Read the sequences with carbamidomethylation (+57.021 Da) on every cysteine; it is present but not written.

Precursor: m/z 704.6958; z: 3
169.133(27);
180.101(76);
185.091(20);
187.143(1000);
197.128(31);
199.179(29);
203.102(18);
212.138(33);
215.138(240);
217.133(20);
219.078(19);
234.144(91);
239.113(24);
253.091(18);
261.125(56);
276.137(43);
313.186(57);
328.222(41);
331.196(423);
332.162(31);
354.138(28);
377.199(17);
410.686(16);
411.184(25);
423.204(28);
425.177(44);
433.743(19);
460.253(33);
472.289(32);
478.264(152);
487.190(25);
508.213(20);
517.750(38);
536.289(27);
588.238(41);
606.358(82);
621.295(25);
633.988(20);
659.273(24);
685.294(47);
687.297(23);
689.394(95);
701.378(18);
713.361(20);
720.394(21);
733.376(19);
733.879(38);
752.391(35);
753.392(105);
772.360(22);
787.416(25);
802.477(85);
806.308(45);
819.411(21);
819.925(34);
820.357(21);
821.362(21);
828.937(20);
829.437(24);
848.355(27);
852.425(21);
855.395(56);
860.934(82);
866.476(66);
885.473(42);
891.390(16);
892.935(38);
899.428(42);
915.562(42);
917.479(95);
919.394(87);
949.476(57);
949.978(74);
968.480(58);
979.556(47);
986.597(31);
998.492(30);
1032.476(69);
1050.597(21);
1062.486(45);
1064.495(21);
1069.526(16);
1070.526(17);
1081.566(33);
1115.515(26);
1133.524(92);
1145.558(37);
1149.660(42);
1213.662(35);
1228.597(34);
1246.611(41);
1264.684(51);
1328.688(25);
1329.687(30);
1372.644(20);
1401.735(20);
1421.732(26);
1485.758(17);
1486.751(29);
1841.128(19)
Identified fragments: y2 (234.144); y3 (331.196); y4 (478.264); y5 (606.358); y6 (753.392); y6(2+) (377.199); y7 (866.476); y7(2+) (433.743); y8 (979.556); y9 (1050.597); y10 (1213.662); y11 (1328.688); y12(2+) (733.376); y14(2+) (819.411); y15(2+) (892.935); y16(2+) (949.476); b2 (215.138); b3 (328.222); b8 (899.428); b9 (1062.486); b10 (1133.524); b11 (1246.611); y3-H2O (313.186); y4-H2O (460.253); y6-CH4SO (689.394); y7-CH4SO (802.477); y8-CH4SO (915.562); y9-CH4SO (986.597); y10-CH4SO (1149.660); y11-CH4SO (1264.684); y12-CH4SO(2+) (701.378); y14-CH4SO(2+) (787.416); y15-CH4SO(2+) (860.934); y16-CH4SO(2+) (917.479); b2-H2O (197.128); b9-CH4SO (998.492); b10-CH4SO (1069.526); b10-H2O (1115.515); b11-H2O (1228.597); a2 (187.143); PS internal (185.091); M[+15.9949]A internal (219.078); TH internal (239.113); HD internal (253.091); IM[+15.9949] internal (261.125); M[+15.9949]K internal (276.137); IM[+15.9949]A internal (332.162); THD internal (354.138); M[+15.9949]KF internal (423.204); ATHD internal (425.177); HDYA internal (487.190); LM[+15.9949]KF internal (536.289); y16(2+) 13C (949.978); b10-CH4SO 13C (1070.526); y11 13C (1329.687)
Suggested sequence: TIIM[+15.9949]ATHDYALLM[+15.9949]KFPSK (prob. 99%)
Intensity explained: 74%; Backbone bonds with an ion: 14 of 17; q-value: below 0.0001; From protein: Cell division ATP-binding protein FtsE (Fjoh_2245, A5FHQ2); Residues: 215-232; Taxon: Flavobacterium johnsoniae; Order not fixed by the main ion series: T1-I2, A5-T6, S17-K18

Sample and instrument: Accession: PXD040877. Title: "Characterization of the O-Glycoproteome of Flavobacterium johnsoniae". The sample was obtained from Flavobacterium johnsoniae UW101. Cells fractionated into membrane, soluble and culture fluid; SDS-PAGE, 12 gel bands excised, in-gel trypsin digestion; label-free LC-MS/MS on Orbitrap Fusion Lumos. The sample: strain: UW101; material: soluble fraction; extract: SDS-PAGE gel bands, trypsin digest. Cleaved with trypsin. Acquisition was done on Orbitrap Fusion Lumos.